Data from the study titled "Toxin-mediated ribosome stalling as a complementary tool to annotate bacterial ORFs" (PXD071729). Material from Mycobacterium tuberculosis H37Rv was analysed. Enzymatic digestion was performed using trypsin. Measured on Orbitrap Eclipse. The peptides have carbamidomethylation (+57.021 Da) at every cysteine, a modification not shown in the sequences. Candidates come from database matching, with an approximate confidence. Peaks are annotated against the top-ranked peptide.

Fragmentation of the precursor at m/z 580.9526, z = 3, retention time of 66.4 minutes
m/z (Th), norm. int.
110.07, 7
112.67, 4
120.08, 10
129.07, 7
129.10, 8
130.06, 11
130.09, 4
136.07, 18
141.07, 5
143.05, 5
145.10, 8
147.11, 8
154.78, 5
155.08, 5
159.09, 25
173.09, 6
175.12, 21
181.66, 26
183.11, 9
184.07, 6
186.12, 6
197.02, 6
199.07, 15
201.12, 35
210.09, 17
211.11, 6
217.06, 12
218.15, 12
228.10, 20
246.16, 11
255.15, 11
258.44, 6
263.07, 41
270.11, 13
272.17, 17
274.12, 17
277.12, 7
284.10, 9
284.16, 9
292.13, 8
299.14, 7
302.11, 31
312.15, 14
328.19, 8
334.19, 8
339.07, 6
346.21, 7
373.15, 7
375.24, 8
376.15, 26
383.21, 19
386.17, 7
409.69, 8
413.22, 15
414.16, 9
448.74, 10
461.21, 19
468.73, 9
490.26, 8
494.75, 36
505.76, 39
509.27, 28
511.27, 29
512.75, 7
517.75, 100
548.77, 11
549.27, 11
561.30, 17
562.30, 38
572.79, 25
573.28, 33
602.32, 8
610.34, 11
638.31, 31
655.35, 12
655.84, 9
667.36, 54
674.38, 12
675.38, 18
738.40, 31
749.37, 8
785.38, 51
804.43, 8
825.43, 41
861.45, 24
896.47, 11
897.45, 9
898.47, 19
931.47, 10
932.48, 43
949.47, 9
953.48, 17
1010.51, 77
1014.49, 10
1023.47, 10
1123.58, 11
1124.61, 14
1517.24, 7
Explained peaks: 175.12 -> y1 +R, 246.16 -> y2 +A, 383.21 -> y3 +H, 511.27 -> y4 +Q, 610.34 -> y5 +V, 667.36 -> y6 +G, 334.19 -> y6(2+), 738.40 -> y7 +A, 825.43 -> y8 +S, 413.22 -> y8(2+), 896.47 -> y9 +A, 448.74 -> y9(2+), 953.48 -> y10 +G, 1010.51 -> y11 +G, 505.76 -> y11(2+), 1123.58 -> y12 +L, 562.30 -> y12(2+), 228.10 -> b3-H2O, 299.14 -> b4-H2O, 414.16 -> b5-H2O, 373.15 -> internal-ADW, 110.07 -> H immonium, 159.09 -> W immonium
Proposed peptide: GSTADWLGGASAGVQHAR 99%
Modifications: none
Calculated mass: 1739.8339 Da
Matched intensity: 32%
Species: Mycobacterium tuberculosis
Precursor neutral mass: 1739.836 Da
Residues the ladder does not order: G1-W6
Likely co-fragmented peptide: M[Oxidation]DLFEYQAK (2+, m/z 580.77): 147.11 -> y1, 218.15 -> y2, 263.07 -> b2, 346.21 -> y3, 376.15 -> b3, 509.27 -> y4, 638.31 -> y5, 785.38 -> y6, 898.47 -> y7